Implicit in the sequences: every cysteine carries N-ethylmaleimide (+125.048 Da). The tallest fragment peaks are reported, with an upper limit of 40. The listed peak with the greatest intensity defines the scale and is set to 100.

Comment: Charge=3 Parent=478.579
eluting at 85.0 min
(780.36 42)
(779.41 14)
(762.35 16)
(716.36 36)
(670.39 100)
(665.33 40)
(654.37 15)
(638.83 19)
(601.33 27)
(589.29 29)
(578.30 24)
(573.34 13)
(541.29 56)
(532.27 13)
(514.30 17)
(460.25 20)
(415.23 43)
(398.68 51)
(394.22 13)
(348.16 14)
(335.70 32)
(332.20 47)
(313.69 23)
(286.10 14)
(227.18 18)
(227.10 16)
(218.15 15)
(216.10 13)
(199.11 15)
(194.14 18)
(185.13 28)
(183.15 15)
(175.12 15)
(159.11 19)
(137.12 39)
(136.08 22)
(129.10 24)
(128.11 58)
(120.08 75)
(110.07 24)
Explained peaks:
- 185.13: y1+ +R[Label:13C(6)15N(4)]
- 332.20: y2+ +F
- 578.30: y4+ +VM[Oxidation]
- 665.33: y5+ +S
- 780.36: y6+ +D
- 194.14: b2+ +GK[Label:13C(6)15N(2)]
- 394.22: b4+ +AE
- 541.29: b5+ +F
- 654.37: b6+ +L
- 415.23: y3-CH4SO+
- 514.30: y4-CH4SO+
- 601.33: y5-CH4SO+
- 716.36: y6-CH4SO+
- 762.35: y6-H2O+
- 348.16: internal AEF
- 120.08: imm. F
Best hit: GK[Label:13C(6)15N(2)]AEFLDSVM[Oxidation]FR[Label:13C(6)15N(4)]
Match probability: 0.99
Formula: C51[13C]12H98N10[15N]6O19S
Theoretical neutral mass: 1432.7140 Da
Explained intensity: 45%
Bonds covered: 8 of 11
Protein match: Phosphoacetylglucosamine mutase (nst, Q9VTZ4)
Position in protein: 33-44
Protein's organism: Drosophila melanogaster
Precursor neutral mass: 1432.715 Da
Residues whose order the peaks leave open: G1-K2, A3-E4, V9-M10

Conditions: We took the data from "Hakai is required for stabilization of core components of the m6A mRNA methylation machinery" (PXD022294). Sampled organism(s): Drosophila melanogaster. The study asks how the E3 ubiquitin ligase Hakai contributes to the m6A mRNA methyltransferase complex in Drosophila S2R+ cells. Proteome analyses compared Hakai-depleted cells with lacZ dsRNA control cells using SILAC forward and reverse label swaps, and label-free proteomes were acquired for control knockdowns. Sample conditions: strain: S2R+; material: cells; silac mix: Hakai knockdown (heavy) vs lacZ control knockdown (light), forward. Proteolytic enzyme: trypsin. Fragment spectra were generated by HCD and measured on Q Exactive Plus.